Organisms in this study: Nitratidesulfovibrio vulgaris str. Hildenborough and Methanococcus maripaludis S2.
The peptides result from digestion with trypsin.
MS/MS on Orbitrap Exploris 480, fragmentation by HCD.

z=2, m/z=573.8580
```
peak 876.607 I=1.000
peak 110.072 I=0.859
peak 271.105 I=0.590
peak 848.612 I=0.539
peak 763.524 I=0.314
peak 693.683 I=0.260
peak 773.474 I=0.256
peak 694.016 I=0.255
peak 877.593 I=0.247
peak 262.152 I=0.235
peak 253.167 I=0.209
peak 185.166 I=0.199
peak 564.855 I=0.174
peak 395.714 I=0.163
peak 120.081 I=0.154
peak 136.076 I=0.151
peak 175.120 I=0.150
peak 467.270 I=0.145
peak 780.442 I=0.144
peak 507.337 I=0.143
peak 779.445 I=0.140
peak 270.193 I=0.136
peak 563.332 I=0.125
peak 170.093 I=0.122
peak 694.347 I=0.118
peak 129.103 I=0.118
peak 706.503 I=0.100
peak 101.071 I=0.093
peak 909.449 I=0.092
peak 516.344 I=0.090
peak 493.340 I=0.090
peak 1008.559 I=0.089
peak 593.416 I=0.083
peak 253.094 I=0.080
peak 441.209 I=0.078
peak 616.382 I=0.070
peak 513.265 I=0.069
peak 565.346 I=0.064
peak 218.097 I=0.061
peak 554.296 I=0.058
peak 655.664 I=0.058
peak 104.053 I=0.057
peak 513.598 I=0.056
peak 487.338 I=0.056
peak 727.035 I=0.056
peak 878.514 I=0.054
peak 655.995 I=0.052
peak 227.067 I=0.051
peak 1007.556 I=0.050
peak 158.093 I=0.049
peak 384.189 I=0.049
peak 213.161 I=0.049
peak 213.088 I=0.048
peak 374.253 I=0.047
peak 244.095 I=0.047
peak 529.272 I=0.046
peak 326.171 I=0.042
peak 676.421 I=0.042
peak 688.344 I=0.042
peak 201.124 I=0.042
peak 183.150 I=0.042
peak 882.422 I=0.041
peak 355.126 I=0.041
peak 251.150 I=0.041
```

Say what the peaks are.
271.105 (y2), 384.189 (y3), 441.209 (y4), 554.296 (y5), 270.193 (b2), 593.416 (b5), 706.503 (b6), 763.524 (b7), 876.607 (b8), 507.337 (b9^2), 253.094 (y2-H2O), 253.167 (b2-NH3), 848.612 (a8), 564.855 (prec-H2O^2), 565.346 (prec-NH3^2), 251.150 (internal LH), 110.072 (imm. H)

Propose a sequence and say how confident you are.
1. LRPLLLGLHD (99%)

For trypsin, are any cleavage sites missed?
None present.

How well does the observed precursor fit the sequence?
The calculated m/z is 573.8533, so the error is +8.2 ppm.